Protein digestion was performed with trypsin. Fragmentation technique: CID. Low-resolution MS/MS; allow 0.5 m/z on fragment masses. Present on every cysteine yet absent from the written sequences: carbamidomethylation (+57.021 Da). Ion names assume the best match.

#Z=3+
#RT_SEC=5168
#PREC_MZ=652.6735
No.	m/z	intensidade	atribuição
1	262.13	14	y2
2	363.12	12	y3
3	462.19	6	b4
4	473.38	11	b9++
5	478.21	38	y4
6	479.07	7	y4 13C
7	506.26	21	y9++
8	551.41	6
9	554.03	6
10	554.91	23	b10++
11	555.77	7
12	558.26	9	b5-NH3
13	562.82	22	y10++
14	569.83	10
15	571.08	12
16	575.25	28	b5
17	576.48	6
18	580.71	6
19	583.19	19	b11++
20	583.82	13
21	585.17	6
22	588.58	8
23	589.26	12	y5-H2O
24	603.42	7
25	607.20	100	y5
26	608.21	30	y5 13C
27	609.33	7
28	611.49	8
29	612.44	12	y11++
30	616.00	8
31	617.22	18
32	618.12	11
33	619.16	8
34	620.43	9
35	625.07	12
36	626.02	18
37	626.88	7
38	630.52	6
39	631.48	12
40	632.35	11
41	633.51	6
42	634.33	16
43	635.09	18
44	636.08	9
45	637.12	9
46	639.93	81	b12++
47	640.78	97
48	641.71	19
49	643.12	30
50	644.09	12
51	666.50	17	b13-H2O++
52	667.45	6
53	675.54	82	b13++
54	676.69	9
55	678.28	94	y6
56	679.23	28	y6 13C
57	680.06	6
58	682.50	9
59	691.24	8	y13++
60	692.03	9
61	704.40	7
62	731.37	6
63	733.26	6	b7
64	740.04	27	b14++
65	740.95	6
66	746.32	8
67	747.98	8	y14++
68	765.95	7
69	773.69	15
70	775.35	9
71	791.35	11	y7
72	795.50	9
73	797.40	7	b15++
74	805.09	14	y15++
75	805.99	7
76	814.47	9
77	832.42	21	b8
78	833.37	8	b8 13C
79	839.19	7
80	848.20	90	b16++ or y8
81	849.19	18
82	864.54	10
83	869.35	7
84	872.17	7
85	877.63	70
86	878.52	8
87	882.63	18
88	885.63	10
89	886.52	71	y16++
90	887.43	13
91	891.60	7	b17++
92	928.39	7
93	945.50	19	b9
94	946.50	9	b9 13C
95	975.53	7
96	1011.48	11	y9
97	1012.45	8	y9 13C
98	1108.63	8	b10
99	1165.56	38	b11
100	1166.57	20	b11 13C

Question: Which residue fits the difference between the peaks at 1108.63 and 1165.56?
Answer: With a residue mass of 57.02, glycine (G) matches the gap of 56.93.

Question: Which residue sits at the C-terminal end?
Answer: R = arginine.

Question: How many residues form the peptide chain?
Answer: Residues: 18.

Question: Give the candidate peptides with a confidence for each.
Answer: {"AIYNLGTVLYGLAEDTSR": "secure"}

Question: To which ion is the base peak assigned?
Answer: At m/z 607.20: y5, corresponding to the last 5 residues (EDTSR), charge 1+.

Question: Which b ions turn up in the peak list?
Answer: b4, b5, b7, b8, b9, b10, b11, b12, b13, b14, b15 and b17.

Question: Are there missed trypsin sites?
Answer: Zero missed sites.

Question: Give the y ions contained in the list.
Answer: y2, y3, y4, y5, y6, y7, y9, y10, y11, y13, y14, y15 and y16.